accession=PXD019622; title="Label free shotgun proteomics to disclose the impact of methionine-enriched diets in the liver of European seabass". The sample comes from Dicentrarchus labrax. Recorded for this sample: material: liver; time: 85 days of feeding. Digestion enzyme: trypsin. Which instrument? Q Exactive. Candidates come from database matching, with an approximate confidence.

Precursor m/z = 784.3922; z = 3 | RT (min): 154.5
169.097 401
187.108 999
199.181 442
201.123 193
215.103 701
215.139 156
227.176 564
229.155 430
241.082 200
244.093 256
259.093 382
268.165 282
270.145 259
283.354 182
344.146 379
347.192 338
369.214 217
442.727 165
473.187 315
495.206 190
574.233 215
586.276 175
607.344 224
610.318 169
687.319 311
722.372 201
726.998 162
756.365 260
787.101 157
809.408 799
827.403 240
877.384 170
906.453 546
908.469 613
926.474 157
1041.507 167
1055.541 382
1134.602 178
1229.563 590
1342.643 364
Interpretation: DVEEITPAVVDQFVSDFLAEK
Est. probability: 99%
Formula: C106H163N23O37
Monoisotopic mass: 2350.1580 Da
Mass error: -1.4 ppm
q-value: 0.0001
Species: Dicentrarchus labrax
Observed mass: 2350.155 Da
Fragment assignments: 169.097 int PA, 187.108 a2+, 215.103 b2+, 215.139 int IT, 241.082 int EE-H2O, 244.093 int DQ, 259.093 int EE, 268.165 int PAV, 270.145 int TPA, 344.146 b3+, 347.192 y3+, 369.214 int TPAV, 473.187 b4+, 586.276 b5+, 607.344 y5+, 610.318 int PAVVDQ, 687.319 b6+, 722.372 y6+, 809.408 y7+, 908.469 y8+, 1055.541 y9+